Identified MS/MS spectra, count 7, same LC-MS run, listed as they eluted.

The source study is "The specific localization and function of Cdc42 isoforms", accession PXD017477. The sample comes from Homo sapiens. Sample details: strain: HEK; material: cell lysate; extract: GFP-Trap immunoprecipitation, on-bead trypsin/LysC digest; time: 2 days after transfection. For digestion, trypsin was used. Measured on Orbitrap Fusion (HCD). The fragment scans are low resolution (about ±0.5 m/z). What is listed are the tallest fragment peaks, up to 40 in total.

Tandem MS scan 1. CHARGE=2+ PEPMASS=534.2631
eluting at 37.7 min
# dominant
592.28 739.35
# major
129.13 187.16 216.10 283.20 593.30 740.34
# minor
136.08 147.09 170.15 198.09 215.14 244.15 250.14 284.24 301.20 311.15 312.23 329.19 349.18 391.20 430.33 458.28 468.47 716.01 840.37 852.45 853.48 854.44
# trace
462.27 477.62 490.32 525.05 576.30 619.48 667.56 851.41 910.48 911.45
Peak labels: y1-18 at 129.13; y1 at 147.09; b3-18 at 198.09; b3 at 216.10; y2 at 250.14; a4 at 301.20; b4-18 at 311.15; b4 at 329.19; y3 at 349.18; b5-18 at 458.28; y6 at 592.28; y6 isotope at 593.30; y7 at 739.35; y7 isotope at 740.34; y8 at 852.45; y8 isotope at 853.48
Candidate sequences:
* GGTLFGGEVCK [90%]

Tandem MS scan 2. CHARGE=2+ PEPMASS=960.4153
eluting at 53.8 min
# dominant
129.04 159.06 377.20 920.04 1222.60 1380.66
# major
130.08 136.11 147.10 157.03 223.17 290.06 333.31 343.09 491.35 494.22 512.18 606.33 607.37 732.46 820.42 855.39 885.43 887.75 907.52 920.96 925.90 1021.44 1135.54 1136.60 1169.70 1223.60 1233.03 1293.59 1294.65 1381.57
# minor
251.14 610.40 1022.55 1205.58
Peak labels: y1-18 at 129.04; imm Y at 136.11; y1 at 147.10; b2 at 290.06; y2 at 333.31; b3 at 377.20; y4 at 491.35; a4 at 512.18; y5 at 606.33; y5 isotope at 607.37; y7 at 820.42; y8 at 907.52; y9 at 1021.44; y9 isotope at 1022.55; y10 at 1135.54; y10 isotope at 1136.60; y11-17 at 1205.58; y11 at 1222.60; y11 isotope at 1223.60; y12 at 1293.59; y12 isotope at 1294.65; y13 at 1380.66; y13 isotope at 1381.57
Candidate sequences:
* WCSYSASNNSTIDSAWK [90%]

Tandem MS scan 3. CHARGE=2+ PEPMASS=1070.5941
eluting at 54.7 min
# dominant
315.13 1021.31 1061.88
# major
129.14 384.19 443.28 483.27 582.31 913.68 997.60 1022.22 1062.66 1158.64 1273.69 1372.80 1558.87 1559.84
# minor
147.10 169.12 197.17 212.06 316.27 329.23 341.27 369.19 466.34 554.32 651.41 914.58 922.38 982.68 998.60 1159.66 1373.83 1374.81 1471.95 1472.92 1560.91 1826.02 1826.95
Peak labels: y1-18 at 129.14; y1 at 147.10; a2 at 169.12; b2 at 197.17; y3 at 315.13; a4 at 341.27; b4 at 369.19; y4 at 443.28; b5-17 at 466.34; b5 at 483.27; a6 or y5-18 at 554.32; b6 at 582.31; b7-18 at 651.41; b17(2+) at 913.68; y17(2+) at 922.38; b10 at 982.68; b19(2+) at 997.60; y19(2+) at 1021.31; precursor-18(2+) at 1061.88; y10 at 1158.64; y10 isotope at 1159.66; y11 at 1273.69; y12 at 1372.80; y12 isotope at 1373.83; y13 at 1471.95; y13 isotope at 1472.92; y14 at 1558.87; y14 isotope at 1559.84; b17 at 1826.02; b17 isotope at 1826.95
Candidate sequences:
* VPTANVSVVDLTCRLEKPAK [90%]

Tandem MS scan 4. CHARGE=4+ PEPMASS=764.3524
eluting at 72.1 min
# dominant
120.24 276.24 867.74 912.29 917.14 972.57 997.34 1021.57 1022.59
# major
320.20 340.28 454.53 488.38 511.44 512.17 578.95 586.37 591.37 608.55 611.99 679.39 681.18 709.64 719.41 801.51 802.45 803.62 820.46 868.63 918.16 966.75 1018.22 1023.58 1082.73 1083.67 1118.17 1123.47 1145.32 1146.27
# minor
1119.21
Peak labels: imm F at 120.24; y2 at 276.24; y4 at 488.38; b14(3+) at 578.95; y5 at 591.37; y11(2+) or b15(3+) at 611.99; b17(3+) at 679.39; y6 at 719.41; y7-18 at 802.45; b13(2+) at 803.62; y7 at 820.46; b14(2+) at 867.74; b15(2+) at 917.14; b16(2+) at 966.75; b17(2+) at 1018.22; b18(2+) at 1082.73; b19(2+) at 1118.17; y10 at 1123.47
Candidate sequences:
* ANFDKESERHFIMQVVCEATQCPDTR [90%]

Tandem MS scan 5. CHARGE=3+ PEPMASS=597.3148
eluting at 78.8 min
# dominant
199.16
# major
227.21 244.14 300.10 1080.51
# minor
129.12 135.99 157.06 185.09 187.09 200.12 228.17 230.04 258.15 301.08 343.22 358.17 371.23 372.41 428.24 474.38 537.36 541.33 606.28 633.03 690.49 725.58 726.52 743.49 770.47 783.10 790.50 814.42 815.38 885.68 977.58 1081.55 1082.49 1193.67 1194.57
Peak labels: y1-18 at 129.12; imm Y at 135.99; a2 at 199.16; b2 at 227.21; y2 at 244.14; y3 at 358.17; y5 at 606.28; y11(2+) at 633.03; y12(2+) at 690.49; y6 at 743.49; y7 at 814.42; y7 isotope at 815.38; y8 at 977.58; y9 at 1080.51; y9 isotope at 1081.55; y10 at 1193.67; y10 isotope at 1194.57
Candidate sequences:
* LILADALCYAHTFNPK [90%]

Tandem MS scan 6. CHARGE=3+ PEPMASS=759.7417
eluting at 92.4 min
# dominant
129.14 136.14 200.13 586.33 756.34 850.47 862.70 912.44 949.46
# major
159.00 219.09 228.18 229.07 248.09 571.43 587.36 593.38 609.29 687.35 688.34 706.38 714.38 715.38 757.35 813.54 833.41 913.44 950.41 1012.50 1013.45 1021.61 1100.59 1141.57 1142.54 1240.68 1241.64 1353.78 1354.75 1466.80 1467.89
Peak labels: a2 at 200.13; y2 at 219.09; b2 at 228.18; b10(2+) at 571.43; b18(3+) at 687.35; b15(2+) at 862.70; b9 at 1012.50; b10 at 1141.57; b11 at 1240.68; b11 isotope at 1241.64; b12 at 1353.78; b12 isotope at 1354.75; b13 at 1466.80; b13 isotope at 1467.89
Candidate sequences:
* NLAFHTLSQEVLLKEFSTIS [90%]
Intensity explained: 34%
Cleavages seen: 8 of 19

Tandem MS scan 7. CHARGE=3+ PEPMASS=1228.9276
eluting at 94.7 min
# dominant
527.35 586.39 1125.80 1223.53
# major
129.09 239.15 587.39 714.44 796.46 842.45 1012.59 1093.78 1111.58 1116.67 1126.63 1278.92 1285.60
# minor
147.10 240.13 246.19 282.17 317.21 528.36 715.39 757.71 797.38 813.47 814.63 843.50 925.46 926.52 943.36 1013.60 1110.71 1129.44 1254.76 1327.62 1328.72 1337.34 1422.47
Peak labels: y1-18 at 129.09; y1 at 147.10; b2 at 239.15; y2 at 246.19; y3 at 317.21; y5 at 527.35; y5 isotope at 528.36; y13(2+) at 757.71; y7 at 842.45; y7 isotope at 843.50; b8-18 at 925.46; b8 at 943.36; y9 at 1012.59; y9 isotope at 1013.60; y10 at 1125.80; y10 isotope at 1126.63; b9 at 1129.44; y11 at 1254.76; y24(2+) at 1278.92; b11 at 1285.60; b24(2+) at 1337.34; y26(2+) or b26(2+) at 1422.47
Candidate sequences:
* HTQENCETWGVNGETGTLVDMKELGIWEPLAVK [90%]